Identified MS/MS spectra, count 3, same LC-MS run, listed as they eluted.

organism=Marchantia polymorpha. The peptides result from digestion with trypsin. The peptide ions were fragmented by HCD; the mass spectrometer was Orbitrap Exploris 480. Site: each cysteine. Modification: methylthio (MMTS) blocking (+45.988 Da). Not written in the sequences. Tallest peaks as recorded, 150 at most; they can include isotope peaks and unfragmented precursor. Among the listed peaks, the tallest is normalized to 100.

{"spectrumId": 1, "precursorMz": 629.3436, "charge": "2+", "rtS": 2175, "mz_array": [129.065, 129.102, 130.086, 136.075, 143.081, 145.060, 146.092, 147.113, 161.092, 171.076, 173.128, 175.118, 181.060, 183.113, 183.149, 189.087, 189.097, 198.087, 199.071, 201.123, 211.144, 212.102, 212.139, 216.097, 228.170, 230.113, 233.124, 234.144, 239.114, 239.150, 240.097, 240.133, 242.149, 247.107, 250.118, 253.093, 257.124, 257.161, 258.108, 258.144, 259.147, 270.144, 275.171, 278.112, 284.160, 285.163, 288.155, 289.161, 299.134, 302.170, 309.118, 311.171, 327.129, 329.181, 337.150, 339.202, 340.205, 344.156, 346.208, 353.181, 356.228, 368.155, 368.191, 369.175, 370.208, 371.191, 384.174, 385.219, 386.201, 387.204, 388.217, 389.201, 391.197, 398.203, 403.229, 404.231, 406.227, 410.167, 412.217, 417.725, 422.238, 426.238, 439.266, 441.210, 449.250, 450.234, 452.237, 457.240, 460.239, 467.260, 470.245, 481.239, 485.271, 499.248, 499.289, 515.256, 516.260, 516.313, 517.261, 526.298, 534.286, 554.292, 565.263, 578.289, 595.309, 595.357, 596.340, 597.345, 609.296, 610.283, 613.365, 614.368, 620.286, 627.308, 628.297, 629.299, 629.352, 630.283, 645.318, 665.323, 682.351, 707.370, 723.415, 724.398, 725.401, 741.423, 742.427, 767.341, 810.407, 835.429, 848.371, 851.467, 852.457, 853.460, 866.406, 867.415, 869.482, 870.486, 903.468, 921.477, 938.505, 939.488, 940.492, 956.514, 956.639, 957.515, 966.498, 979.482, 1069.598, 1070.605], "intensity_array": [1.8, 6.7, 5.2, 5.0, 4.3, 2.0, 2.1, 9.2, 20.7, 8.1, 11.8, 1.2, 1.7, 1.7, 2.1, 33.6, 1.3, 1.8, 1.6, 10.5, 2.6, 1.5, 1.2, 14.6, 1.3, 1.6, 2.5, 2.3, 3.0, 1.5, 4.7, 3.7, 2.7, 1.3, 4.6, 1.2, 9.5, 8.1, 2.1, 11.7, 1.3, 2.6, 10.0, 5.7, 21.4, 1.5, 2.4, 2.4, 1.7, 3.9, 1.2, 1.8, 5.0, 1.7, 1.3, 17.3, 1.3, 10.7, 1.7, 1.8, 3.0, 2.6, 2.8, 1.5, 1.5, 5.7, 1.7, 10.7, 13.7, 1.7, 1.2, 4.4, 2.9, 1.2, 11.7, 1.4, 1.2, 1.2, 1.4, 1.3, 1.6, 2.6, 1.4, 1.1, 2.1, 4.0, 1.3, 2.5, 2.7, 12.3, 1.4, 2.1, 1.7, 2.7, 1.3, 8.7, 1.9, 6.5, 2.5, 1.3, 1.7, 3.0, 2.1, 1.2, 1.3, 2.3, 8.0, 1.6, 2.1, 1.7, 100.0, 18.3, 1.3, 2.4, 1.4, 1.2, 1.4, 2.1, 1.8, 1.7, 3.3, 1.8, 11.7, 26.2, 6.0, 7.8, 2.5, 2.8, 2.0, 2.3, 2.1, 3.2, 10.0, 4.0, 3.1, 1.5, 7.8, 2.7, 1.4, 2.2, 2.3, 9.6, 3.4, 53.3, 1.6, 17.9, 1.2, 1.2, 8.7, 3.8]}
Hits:
#1 TSISQQPLQQK [confident]
Bond coverage: 9 of 10 | Order not fixed by the main ion series: T1-S2
Annotated peaks: 147.113 y1+; 275.171 y2+; 403.229 y3+; 516.313 y4+; 613.365 y5+; 741.423 y6+; 869.482 y7+; 956.514 y8+; 1069.598 y9+; 189.087 b2+; 302.170 b3+; 389.201 b4+; 517.261 b5+; 645.318 b6+; 129.102 y1-H2O+; 130.086 y1-NH3+; 257.161 y2-H2O+; 258.144 y2-NH3+; 385.219 y3-H2O+; 386.201 y3-NH3+; 499.289 y4-NH3+; 596.340 y5-NH3+; 724.398 y6-NH3+; 852.457 y7-NH3+; 938.505 y8-H2O+; 939.488 y8-NH3+; 470.245 y8-NH3++; 526.298 y9-H2O++; 171.076 b2-H2O+; 284.160 b3-H2O+; 371.191 b4-H2O+; 499.248 b5-H2O+; 627.308 b6-H2O+; 161.092 a2+; 173.128 internal-SI-CO; 183.113 internal-SI-H2O; 183.149 internal-PL-CO; 198.087 internal-SQ-H2O; 201.123 internal-SI; 211.144 internal-PL; 216.097 internal-SQ; 242.149 internal-LQ; 257.124 internal-QQ; 270.144 internal-SIS-H2O; 288.155 internal-SIS; 311.171 internal-ISQ-H2O; 329.181 internal-ISQ; 339.202 internal-QPL; 344.156 internal-SQQ; 370.208 internal-LQQ; 441.210 internal-SQQP; 457.240 internal-ISQQ; 467.260 internal-QQPL; 259.147 y2-NH3+ M+1; 285.163 b3-H2O+ M+1; 340.205 internal-QPL M+1; 387.204 y3-NH3+ M+1; 404.231 y3+ M+1; 597.345 y5-NH3+ M+1; 614.368 y5+ M+1; 725.401 y6-NH3+ M+1; 742.427 y6+ M+1; 853.460 y7-NH3+ M+1; 870.486 y7+ M+1; 940.492 y8-NH3+ M+1; 957.515 y8+ M+1; 1070.605 y9+ M+1

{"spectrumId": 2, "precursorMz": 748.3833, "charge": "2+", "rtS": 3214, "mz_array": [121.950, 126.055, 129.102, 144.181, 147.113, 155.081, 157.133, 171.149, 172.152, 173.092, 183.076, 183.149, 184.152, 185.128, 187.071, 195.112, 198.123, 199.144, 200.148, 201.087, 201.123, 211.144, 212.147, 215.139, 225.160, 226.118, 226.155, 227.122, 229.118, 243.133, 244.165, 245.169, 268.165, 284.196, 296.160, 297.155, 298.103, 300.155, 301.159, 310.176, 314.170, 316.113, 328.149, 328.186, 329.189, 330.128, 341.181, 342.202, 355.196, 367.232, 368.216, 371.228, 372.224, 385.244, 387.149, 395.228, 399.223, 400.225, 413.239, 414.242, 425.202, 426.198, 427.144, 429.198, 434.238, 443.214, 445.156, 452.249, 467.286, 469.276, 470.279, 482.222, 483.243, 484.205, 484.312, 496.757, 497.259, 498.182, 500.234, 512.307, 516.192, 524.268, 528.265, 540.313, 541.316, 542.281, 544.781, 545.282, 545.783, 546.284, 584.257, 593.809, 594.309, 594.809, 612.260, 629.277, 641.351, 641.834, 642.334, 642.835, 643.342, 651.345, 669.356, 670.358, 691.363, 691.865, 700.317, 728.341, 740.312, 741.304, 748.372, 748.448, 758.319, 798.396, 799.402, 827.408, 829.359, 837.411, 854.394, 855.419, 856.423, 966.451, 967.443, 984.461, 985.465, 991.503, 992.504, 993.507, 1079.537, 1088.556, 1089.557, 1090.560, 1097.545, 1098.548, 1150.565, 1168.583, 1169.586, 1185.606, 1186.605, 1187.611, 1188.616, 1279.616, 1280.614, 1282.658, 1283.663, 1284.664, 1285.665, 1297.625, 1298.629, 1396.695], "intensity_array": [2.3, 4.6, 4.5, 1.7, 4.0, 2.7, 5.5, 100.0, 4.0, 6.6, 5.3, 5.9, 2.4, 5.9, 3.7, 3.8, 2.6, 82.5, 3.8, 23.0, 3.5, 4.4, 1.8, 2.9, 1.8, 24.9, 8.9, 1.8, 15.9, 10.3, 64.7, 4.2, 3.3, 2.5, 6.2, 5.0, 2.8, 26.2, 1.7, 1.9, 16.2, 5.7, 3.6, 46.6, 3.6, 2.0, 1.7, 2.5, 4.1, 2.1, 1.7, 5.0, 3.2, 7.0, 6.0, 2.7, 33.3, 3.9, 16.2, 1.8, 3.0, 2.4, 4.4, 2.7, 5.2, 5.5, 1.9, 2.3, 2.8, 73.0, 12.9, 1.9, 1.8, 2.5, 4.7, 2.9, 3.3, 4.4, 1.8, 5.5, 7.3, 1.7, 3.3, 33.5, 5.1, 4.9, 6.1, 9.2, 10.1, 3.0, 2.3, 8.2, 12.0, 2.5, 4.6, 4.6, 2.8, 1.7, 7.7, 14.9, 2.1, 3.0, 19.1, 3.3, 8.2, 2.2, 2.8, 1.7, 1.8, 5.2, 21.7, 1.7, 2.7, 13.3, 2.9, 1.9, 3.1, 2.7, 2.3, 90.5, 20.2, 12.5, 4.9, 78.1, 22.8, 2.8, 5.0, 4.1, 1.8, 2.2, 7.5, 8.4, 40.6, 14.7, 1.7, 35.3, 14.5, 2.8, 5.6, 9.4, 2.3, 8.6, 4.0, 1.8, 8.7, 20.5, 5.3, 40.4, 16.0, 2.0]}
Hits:
#1 VVEALEGEEAPQPK [confident]
Bond coverage: 13 of 13 | Order not fixed by the main ion series: none
Annotated peaks: 147.113 y1+; 244.165 y2+; 372.224 y3+; 469.276 y4+; 540.313 y5+; 669.356 y6+; 798.396 y7+; 855.419 y8+; 984.461 y9+; 1097.545 y10+; 1168.583 y11+; 1297.625 y12+; 1396.695 y13+; 199.144 b2+; 328.186 b3+; 399.223 b4+; 512.307 b5+; 641.351 b6+; 827.408 b8+; 129.102 y1-H2O+; 226.155 y2-H2O+; 355.196 y3-NH3+; 452.249 y4-NH3+; 651.345 y6-H2O+; 837.411 y8-H2O+; 966.451 y9-H2O+; 1079.537 y10-H2O+; 1150.565 y11-H2O+; 1279.616 y12-H2O+; 310.176 b3-H2O+; 171.149 a2+; 371.228 a4+; 484.312 a5+; 157.133 internal-AL-CO; 173.092 internal-EA-CO; 183.076 internal-EA-H2O; 185.128 internal-AL; 187.071 internal-EG; 198.123 internal-PQ-CO; 201.087 internal-EA; 201.123 internal-VE-CO; 215.139 internal-LE-CO; 226.118 internal-PQ; 229.118 internal-VE; 243.133 internal-LE; 296.160 internal-EAL-H2O; 297.155 internal-APQ; 298.103 internal-EGE-H2O; 300.155 internal-VEA; 314.170 internal-EAL; 316.113 internal-EGE; 330.128 internal-EEA; 387.149 internal-GEEA; 413.239 internal-VEAL; 426.198 internal-EAPQ; 429.198 internal-LEGE; 443.214 internal-EALE; 445.156 internal-EGEE; 172.152 a2+ M+1; 200.148 b2+ M+1; 227.122 internal-PQ M+1; 245.169 y2+ M+1; 301.159 internal-VEA M+1; 329.189 b3+ M+1; 400.225 b4+ M+1; 414.242 internal-VEAL M+1; 470.279 y4+ M+1; 541.316 y5+ M+1; 670.358 y6+ M+1; 799.402 y7+ M+1; 856.423 y8+ M+1; 985.465 y9+ M+1; 1098.548 y10+ M+1; 1169.586 y11+ M+1; 1280.614 y12-H2O+ M+1; 1298.629 y12+ M+1

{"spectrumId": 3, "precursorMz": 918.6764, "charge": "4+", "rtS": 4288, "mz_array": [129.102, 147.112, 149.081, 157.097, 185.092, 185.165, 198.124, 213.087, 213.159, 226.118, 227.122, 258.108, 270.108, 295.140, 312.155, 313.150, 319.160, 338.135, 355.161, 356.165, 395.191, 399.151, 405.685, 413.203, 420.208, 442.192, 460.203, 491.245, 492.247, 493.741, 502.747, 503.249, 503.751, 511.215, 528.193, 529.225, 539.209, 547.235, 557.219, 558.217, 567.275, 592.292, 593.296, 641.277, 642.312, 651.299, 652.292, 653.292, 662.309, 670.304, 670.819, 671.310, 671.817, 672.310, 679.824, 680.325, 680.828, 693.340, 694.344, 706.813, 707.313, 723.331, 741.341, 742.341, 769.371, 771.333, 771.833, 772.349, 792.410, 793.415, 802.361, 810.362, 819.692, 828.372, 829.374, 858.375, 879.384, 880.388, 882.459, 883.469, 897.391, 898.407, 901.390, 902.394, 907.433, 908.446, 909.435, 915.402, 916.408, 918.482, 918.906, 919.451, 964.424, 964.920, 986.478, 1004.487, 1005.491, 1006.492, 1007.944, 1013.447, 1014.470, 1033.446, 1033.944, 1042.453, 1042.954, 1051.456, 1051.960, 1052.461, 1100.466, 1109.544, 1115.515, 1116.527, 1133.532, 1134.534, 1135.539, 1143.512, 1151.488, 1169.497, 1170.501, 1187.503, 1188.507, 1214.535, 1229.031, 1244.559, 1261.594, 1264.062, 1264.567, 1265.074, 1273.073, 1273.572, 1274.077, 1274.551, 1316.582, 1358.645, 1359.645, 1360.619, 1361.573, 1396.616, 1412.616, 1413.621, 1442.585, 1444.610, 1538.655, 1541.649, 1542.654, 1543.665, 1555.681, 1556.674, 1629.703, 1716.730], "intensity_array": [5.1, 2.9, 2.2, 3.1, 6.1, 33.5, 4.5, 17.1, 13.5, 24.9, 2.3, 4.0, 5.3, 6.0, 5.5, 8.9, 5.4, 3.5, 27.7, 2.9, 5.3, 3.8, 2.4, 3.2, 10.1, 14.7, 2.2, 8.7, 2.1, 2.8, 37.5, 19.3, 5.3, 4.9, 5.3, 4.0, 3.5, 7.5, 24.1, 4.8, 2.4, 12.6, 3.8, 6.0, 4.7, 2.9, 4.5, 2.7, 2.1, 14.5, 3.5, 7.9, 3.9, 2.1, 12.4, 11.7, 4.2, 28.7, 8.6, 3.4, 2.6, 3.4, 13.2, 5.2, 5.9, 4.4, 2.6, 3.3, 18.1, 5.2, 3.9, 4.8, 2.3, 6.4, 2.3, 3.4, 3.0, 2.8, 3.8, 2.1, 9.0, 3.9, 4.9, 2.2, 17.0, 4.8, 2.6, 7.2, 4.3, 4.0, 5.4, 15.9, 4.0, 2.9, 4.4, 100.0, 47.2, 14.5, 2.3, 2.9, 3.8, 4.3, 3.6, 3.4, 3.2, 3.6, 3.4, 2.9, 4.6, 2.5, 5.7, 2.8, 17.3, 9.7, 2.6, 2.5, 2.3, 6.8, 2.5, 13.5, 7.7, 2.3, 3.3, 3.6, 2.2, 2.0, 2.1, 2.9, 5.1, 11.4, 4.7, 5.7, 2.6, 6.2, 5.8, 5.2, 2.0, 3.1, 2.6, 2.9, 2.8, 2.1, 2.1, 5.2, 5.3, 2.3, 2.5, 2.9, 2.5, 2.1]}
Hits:
#1 VIPSQEDIASSPGDEEIKEDSSPQEPDVTTATGDK [confident]
Bond coverage: 17 of 34 | Order not fixed by the main ion series: V1-I2, P3-D7, A9-S10, P12-S22, G33-D34
Annotated peaks: 147.112 y1+; 319.160 y3+; 420.208 y4+; 491.245 y5+; 592.292 y6+; 693.340 y7+; 792.410 y8+; 907.433 y9+; 1004.487 y10+; 502.747 y10++; 1133.532 y11+; 1261.594 y12+; 1358.645 y13+; 679.824 y13++; 1273.073 y24++; 1316.582 y25++; 213.159 b2+; 769.371 b7+; 882.459 b8+; 129.102 y1-H2O+; 986.478 y10-H2O+; 493.741 y10-H2O++; 1115.515 y11-H2O+; 1244.559 y12-NH3+; 670.819 y13-H2O++; 1264.062 y24-H2O++; 1109.544 b11-H2O+; 185.165 a2+; 157.097 internal-PS-CO; 185.092 internal-PS; 198.124 internal-PQ-CO; 213.087 internal-PD; 226.118 internal-PQ; 258.108 internal-QE; 270.108 internal-PGD; 295.140 internal-PSQ-H2O; 312.155 internal-PDV; 313.150 internal-PSQ; 355.161 internal-PQE; 399.151 internal-PGDE; 413.203 internal-PDVT; 442.192 internal-PSQE; 460.203 internal-KEDS; 528.193 internal-PGDEE; 557.219 internal-PSQED; 641.277 internal-PGDEEI; 670.304 internal-PSQEDI; 227.122 internal-PQ M+1; 356.165 internal-PQE M+1; 492.247 y5+ M+1; 503.249 y10++ M+1; 503.751 y10++ M+2; 558.217 internal-PSQED M+1; 593.296 y6+ M+1; 671.310 internal-PSQEDI M+1; 672.310 internal-PSQEDI M+2; 680.325 y13++ M+1; 680.828 y13++ M+2; 694.344 y7+ M+1; 793.415 y8+ M+1; 883.469 b8+ M+1; 1005.491 y10+ M+1; 1006.492 y10+ M+2; 1116.527 y11-H2O+ M+1; 1134.534 y11+ M+1; 1135.539 y11+ M+2; 1264.567 y24-H2O++ M+1; 1265.074 y24-H2O++ M+2; 1273.572 y24++ M+1; 1274.077 y24++ M+2; 1359.645 y13+ M+1